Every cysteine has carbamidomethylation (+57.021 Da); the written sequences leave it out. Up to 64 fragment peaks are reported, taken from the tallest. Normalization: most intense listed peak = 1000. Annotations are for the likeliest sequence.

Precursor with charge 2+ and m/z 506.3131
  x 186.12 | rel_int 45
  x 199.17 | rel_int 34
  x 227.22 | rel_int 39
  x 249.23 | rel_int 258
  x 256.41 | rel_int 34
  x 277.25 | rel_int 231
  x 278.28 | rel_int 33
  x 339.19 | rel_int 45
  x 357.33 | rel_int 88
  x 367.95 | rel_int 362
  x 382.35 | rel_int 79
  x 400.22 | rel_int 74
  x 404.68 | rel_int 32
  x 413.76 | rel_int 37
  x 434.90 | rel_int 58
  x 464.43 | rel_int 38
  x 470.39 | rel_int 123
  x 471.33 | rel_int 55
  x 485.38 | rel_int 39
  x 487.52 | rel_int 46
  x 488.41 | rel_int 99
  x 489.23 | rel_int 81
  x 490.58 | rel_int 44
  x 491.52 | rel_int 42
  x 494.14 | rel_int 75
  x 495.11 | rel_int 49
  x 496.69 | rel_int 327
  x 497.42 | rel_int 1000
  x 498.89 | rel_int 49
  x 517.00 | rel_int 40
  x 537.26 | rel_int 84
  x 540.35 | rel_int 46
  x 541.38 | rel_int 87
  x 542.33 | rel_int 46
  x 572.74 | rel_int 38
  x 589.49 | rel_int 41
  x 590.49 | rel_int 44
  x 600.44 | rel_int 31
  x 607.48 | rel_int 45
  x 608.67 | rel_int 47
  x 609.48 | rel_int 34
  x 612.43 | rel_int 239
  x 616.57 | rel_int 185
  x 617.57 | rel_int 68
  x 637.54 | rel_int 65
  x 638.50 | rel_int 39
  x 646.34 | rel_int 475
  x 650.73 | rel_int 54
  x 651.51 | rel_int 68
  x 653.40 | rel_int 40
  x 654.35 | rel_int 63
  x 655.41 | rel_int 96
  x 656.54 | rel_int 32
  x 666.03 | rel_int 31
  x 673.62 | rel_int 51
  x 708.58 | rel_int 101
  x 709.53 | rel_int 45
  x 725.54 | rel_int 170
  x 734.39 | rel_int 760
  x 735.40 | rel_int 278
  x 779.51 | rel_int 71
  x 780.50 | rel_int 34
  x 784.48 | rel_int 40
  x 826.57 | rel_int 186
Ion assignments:
357.33 → y3 +PLK
470.39 → y4 +L
541.38 → y5 +A
612.43 → y6 +A
725.54 → y7 +I
826.57 → y8 +T
186.12 → b2 +NA
400.22 → b4 +TI
471.33 → b5 +A
542.33 → b6 +A
655.41 → b7 +L
708.58 → y7-NH3
734.39 → b8-H2O
497.42 → precursor-H2O^2
656.54 → b7+i
709.53 → y7-NH3+i
Best candidate: NATIAALPLK (confidence 0.99)
Error: -0.8 ppm; Matched intensity: 43%; Bond coverage: 6 of 9; Measured neutral mass: 1010.612 Da; Order taken from the database: N1-A2, P8-K10

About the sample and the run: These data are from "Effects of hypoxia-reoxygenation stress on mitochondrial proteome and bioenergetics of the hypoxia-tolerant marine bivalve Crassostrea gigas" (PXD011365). The sample originates from Magallana gigas. Sample conditions: material: gill mitochondria; extract: phosphoprotein-enriched mitochondrial proteins. The protease here was trypsin. Expect fragment mass errors of up to 0.5 m/z.